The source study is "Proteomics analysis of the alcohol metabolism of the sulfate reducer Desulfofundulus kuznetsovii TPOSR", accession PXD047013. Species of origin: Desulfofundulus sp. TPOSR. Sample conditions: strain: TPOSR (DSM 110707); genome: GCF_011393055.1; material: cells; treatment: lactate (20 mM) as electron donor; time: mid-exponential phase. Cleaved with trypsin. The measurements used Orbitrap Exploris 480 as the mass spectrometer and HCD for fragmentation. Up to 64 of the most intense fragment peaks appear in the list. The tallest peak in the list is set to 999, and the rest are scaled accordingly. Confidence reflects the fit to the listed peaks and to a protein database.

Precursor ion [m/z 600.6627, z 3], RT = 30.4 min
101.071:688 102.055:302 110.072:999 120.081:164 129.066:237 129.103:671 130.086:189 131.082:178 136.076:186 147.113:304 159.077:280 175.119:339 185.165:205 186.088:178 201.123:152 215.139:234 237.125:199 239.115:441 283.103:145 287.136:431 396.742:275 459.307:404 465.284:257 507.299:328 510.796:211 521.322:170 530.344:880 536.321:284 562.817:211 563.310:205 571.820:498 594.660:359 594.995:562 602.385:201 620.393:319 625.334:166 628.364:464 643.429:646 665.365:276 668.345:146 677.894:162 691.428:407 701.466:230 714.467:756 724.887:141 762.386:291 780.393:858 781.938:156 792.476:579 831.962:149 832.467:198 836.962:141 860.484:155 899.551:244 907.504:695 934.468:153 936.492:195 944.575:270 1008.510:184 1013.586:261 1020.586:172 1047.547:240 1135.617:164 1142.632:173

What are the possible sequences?
HTLLAEDLDTAVRFAK - confident

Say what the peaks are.
147.113 (y1); 521.322 (y4); 620.393 (y5); 691.428 (y6); 792.476 (y7); 396.742 (y7(2+)); 907.504 (y8); 1020.586 (y9); 510.796 (y9(2+)); 1135.617 (y10); 724.887 (y13(2+)); 831.962 (y15(2+)); 239.115 (b2); 465.284 (b4); 536.321 (b5); 665.365 (b6); 780.393 (b7); 1008.510 (b9); 129.103 (y1-H2O); 130.086 (y1-NH3); 201.123 (y2-NH3); 762.386 (b7-H2O); 594.660 (precursor-H2O(3+)); 215.139 (internal TL); 102.055 (immonium E); 110.072 (immonium H); 120.081 (immonium F); 594.995 (precursor-H2O(3+) iso1); 832.467 (y15(2+) iso1)

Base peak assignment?
The ion observed at m/z 110.072 is immonium H. It represents the immonium ion of histidine.

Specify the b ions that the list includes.
b2, b4, b5, b6, b7 and b9.